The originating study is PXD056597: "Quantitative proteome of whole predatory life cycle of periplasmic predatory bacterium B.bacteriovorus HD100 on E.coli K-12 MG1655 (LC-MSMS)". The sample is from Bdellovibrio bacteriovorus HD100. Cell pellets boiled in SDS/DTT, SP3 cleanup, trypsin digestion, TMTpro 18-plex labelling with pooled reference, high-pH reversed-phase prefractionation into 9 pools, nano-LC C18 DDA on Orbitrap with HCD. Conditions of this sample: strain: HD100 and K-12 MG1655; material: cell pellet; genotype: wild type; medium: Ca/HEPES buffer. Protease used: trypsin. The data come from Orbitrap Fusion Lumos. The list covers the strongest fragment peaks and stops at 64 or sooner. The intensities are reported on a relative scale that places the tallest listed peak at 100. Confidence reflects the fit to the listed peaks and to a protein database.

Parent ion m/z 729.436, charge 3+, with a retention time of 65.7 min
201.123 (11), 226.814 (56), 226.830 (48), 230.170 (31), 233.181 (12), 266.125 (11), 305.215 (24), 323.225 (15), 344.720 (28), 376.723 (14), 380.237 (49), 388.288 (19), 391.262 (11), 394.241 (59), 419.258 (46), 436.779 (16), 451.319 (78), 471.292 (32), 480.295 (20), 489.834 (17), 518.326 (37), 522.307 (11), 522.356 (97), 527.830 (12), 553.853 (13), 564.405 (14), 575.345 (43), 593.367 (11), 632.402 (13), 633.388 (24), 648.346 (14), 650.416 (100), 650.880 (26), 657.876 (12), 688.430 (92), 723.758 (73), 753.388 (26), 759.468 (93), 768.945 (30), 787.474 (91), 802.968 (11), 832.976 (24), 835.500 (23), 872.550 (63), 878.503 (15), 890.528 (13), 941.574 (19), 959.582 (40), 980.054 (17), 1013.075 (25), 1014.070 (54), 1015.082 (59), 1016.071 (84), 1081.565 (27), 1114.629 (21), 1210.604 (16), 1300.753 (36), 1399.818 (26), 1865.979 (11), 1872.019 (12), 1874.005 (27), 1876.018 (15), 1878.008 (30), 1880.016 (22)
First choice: (tmtpro)-NVGIAISLNNVHQAK(tmtpro)
Certainty: firm
Other possibilities: none found
Modified residues: a TMTpro tag on the N-terminus and a TMTpro tag on K15
Formula: C84[13C]14H166N24[15N]4O27
Theoretical neutral mass: 2185.2828 Da
Share of listed intensity explained: 55%
Backbone bonds with an ion: 13 of 14
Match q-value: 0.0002
Protein match: Outer membrane protein (Bd1408, Q6MN54)
Protein positions: 60-74
Protein's organism: Bdellovibrio bacteriovorus
Measured neutral mass: 2185.286 Da
Residues whose order the peaks leave open: none
Marked peaks:
201.123 11 int(IS)
226.814 56 unassigned
226.830 48 unassigned
230.170 31 unassigned
233.181 12 unassigned
266.125 11 int(HQ)
305.215 24 cleaved tag
323.225 15 unassigned
344.720 28 unassigned
376.723 14 unassigned
380.237 49 unassigned
388.288 19 unassigned
391.262 11 a1+
394.241 59 y4++
419.258 46 b1+
436.779 16 unassigned
451.319 78 y1+
471.292 32 unassigned
480.295 20 unassigned
489.834 17 unassigned
518.326 37 b2+
522.307 11 unassigned
522.356 97 y2+
527.830 12 unassigned
553.853 13 unassigned
564.405 14 unassigned
575.345 43 b3+
593.367 11 unassigned
632.402 13 y3-H2O+
633.388 24 y3-NH3+
648.346 14 unassigned
650.416 100 y3+
650.880 26 unassigned
657.876 12 y9++
688.430 92 b4+
723.758 73 parent-NH3+++
753.388 26 unassigned
759.468 93 b5+
768.945 30 b12++
787.474 91 y4+
802.968 11 unassigned
832.976 24 b13++
835.500 23 unassigned
872.550 63 b6+
878.503 15 unassigned
890.528 13 unassigned
941.574 19 b7-H2O+
959.582 40 b7+
980.054 17 unassigned
1013.075 25 unassigned
1014.070 54 unassigned
1015.082 59 unassigned
1016.071 84 unassigned
1081.565 27 unassigned
1114.629 21 y7+
1210.604 16 unassigned
1300.753 36 b10+
1399.818 26 b11+
1865.979 11 unassigned
1872.019 12 unassigned
1874.005 27 unassigned
1876.018 15 unassigned
1878.008 30 unassigned
1880.016 22 unassigned